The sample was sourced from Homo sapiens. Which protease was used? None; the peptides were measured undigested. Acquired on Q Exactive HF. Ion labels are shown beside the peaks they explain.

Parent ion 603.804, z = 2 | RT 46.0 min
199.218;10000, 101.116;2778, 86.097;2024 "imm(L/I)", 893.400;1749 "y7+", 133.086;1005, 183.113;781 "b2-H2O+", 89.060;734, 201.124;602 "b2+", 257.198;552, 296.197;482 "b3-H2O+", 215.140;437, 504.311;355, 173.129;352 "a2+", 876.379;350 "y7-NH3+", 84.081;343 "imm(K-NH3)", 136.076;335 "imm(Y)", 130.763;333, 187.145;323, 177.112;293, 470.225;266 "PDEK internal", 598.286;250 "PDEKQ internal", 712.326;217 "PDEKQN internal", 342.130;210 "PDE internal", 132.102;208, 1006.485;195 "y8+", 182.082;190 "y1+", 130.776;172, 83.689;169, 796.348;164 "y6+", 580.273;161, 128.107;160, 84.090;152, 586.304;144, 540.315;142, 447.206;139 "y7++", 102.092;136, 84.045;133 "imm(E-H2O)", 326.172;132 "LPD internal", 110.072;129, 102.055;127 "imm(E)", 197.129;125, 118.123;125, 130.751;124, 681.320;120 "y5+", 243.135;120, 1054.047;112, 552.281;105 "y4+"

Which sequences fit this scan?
{"VTLPDEKQNY": "99%"}

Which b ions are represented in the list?
b2.